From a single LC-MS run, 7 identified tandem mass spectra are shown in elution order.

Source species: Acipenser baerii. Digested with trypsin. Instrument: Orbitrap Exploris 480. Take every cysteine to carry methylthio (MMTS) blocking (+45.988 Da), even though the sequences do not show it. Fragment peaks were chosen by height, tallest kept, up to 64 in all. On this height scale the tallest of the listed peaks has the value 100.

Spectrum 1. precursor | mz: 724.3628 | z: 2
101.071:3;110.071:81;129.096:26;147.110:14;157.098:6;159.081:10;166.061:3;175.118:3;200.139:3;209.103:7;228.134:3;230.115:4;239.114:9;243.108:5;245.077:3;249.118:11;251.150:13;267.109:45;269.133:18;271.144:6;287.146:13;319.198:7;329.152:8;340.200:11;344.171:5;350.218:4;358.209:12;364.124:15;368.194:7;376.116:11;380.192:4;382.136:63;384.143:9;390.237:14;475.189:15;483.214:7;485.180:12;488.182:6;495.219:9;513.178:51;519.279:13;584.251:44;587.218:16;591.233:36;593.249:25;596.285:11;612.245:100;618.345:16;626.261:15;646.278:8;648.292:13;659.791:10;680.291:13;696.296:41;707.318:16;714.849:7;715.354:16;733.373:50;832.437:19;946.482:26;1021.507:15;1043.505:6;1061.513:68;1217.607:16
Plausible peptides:
1) AGTGVDNVDVEAATK with an M+1 precursor - confident
Neutral mass: 1446.711 Da (M+1 peak)
Stretches of unproven order: A1-T3, G4-V5, A13-T14
Fragment matches: {"147.110": "y1", "319.198": "y3", "390.237": "y4", "519.279": "y5", "618.345": "y6", "733.373": "y7", "832.437": "y8", "946.482": "y9", "1061.513": "y10", "1217.607": "y12", "230.115": "b3", "1043.505": "y10-H2O", "368.194": "b5-H2O", "483.214": "b6-H2O", "101.071": "a2", "714.849": "precursor-H2O++", "715.354": "precursor-NH3++"}

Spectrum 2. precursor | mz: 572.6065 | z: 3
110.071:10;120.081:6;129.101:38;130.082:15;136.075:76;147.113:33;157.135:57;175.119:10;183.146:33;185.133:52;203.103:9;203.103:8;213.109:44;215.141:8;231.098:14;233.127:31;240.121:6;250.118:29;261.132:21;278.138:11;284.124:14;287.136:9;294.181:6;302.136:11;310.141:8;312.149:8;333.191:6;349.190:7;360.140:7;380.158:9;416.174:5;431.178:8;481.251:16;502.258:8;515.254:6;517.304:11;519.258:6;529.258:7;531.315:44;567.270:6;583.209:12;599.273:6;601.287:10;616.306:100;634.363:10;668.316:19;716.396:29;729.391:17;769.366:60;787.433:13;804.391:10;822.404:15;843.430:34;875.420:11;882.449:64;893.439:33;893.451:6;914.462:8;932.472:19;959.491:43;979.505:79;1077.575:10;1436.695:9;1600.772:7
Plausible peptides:
1) NYTEEAIATDKEAMK with an M+2 precursor - confident
Neutral mass: 1714.798 Da (M+2 peak)
Stretches of unproven order: N1-Y2, T3-I7, T9-E12, A13-M14
Fragment matches: {"147.113": "y1", "349.190": "y3", "822.404": "y7", "893.439": "y8", "1436.695": "y13", "129.101": "y1-H2O", "804.391": "y7-H2O", "250.118": "a2", "360.140": "int TEE", "431.178": "int TEEA", "136.075": "immonium Y"}

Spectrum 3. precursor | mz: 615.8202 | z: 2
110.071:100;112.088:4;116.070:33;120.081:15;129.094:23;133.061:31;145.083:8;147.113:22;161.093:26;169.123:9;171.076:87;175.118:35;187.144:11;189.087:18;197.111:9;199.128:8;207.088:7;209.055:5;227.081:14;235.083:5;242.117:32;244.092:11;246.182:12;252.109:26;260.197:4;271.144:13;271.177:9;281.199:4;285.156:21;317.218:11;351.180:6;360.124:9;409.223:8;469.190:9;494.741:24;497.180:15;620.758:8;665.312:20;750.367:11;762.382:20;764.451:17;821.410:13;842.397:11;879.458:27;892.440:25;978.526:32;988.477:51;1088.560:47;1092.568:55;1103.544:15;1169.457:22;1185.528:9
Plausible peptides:
1) HNVDLIEYAR with an M+1 precursor - confident
Neutral mass: 1229.626 Da (M+1 peak)
Stretches of unproven order: D4-E7, Y8-A9
Fragment matches: {"175.118": "y1", "409.223": "y3", "879.458": "y7", "978.526": "y8", "1092.568": "y9", "252.109": "b2", "351.180": "b3", "821.410": "b7", "235.083": "b2-NH3", "110.071": "immonium H", "112.088": "immonium R-NH3"}

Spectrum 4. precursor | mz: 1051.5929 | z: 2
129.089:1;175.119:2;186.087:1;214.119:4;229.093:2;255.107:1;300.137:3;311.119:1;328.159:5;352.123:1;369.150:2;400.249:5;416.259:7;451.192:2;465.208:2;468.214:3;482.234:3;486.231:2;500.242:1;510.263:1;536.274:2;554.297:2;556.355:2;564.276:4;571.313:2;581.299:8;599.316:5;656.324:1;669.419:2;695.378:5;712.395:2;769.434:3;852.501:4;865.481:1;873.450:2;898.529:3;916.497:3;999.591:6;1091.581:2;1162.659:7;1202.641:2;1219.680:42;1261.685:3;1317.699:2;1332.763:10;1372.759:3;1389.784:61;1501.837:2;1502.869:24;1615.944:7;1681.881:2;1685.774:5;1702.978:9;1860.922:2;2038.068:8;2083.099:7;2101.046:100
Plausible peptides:
1) VNNASLIGIGYTQTLRPGVK with an M+1 precursor - confident
Source protein: Non-selective voltage-gated ion channel VDAC3 (vdac2, A0AAD8CS14)
Neutral mass: 2101.171 Da (M+1 peak)
Stretches of unproven order: V1-N2, T12-L15, P17-K20
Fragment matches: {"400.249": "y4", "556.355": "y5", "999.591": "y9", "1162.659": "y10", "1219.680": "y11", "1332.763": "y12", "1389.784": "y13", "1502.869": "y14", "1615.944": "y15", "1702.978": "y16", "214.119": "b2", "328.159": "b3", "486.231": "b5", "599.316": "b6", "712.395": "b7", "1202.641": "y11-NH3", "1372.759": "y13-NH3", "468.214": "b5-H2O", "581.299": "b6-H2O", "695.378": "b7-NH3", "865.481": "b9-NH3", "186.087": "int NA", "229.093": "int NN"}

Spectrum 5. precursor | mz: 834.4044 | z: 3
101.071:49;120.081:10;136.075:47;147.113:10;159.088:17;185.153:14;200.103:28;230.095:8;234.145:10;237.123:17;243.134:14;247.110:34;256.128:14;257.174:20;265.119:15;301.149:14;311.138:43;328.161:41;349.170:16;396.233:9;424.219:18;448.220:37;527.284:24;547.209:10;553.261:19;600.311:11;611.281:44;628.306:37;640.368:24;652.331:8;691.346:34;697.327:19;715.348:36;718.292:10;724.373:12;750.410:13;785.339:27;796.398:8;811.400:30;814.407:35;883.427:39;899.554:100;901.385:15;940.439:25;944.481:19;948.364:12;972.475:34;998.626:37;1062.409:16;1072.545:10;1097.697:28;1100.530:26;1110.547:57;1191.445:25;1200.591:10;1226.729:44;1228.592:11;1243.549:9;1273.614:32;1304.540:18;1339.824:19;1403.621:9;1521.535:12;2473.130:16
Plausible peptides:
1) RADEGVSVSAQQYGLESLYFD(-18.01)GK - probable
Mass error: +1.7 ppm
Neutral mass: 2500.191 Da
Stretches of unproven order: R1-G5, S9-A10, G14-L15, D21-G22
Fragment matches: {"147.113": "y1", "301.149": "y3", "448.220": "y4", "611.281": "y5", "724.373": "y6", "811.400": "y7", "940.439": "y8", "1110.547": "y10", "1273.614": "y11", "265.119": "b5++", "628.306": "b6", "715.348": "b7", "814.407": "b8", "972.475": "b10", "1100.530": "b11", "1228.592": "b12", "697.327": "b7-H2O", "349.170": "b7-H2O++", "796.398": "b8-H2O", "883.427": "b9-H2O", "600.311": "a6", "944.481": "a10", "1072.545": "a11", "1200.591": "a12", "328.161": "int AQQ", "101.071": "immonium Q", "120.081": "immonium F", "136.075": "immonium Y"}

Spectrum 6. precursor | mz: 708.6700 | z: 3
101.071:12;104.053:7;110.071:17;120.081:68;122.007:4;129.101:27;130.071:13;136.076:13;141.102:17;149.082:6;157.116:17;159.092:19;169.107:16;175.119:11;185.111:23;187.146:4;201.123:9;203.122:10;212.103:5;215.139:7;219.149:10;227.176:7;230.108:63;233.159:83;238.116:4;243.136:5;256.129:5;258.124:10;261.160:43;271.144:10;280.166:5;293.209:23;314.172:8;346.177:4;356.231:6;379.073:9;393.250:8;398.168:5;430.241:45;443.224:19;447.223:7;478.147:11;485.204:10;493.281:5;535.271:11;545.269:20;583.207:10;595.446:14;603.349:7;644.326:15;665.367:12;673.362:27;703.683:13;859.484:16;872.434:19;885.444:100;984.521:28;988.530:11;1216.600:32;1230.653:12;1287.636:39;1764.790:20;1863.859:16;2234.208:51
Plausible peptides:
1) LFVDNCVATMVPDKN(+0.98)ASPR - confident
Mass error: +1.5 ppm
Neutral mass: 2122.988 Da
Stretches of unproven order: L1-F2, D4-V7, T9-M10, P12-D13, A16-P18
Fragment matches: {"175.119": "y1", "430.241": "y4", "545.269": "y5", "673.362": "y6", "885.444": "y8", "443.224": "y8++", "984.521": "y9", "1216.600": "y11", "1287.636": "y12", "644.326": "y12++", "1764.790": "y16", "1863.859": "y17", "261.160": "b2", "256.129": "int ASP", "379.073": "int DNC", "104.053": "immonium M", "120.081": "immonium F"}

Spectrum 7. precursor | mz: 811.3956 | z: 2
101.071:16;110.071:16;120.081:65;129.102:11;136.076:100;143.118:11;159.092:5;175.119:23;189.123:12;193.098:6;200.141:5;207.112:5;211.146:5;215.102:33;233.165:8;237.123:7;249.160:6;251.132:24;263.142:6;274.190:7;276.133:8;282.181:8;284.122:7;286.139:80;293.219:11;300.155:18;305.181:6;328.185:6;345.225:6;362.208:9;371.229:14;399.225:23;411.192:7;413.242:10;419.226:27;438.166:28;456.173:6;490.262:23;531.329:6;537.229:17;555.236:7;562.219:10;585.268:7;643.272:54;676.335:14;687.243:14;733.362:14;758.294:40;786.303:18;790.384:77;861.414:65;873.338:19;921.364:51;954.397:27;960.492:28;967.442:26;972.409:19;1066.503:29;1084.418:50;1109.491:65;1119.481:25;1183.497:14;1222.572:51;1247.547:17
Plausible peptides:
1) VDAILCVAGGWAGGSAK with an M+1 precursor - confident
Neutral mass: 1620.777 Da (M+1 peak)
Stretches of unproven order: V1-D2, S15-K17
Fragment matches: {"305.181": "y3", "362.208": "y4", "419.226": "y5", "490.262": "y6", "676.335": "y7", "733.362": "y8", "790.384": "y9", "861.414": "y10", "960.492": "y11", "1109.491": "y12", "1222.572": "y13", "215.102": "b2", "286.139": "b3", "399.225": "b4", "129.102": "y1-H2O", "200.141": "y2-H2O", "371.229": "a4", "300.155": "int DAI", "413.242": "int DAIL", "159.092": "immonium W"}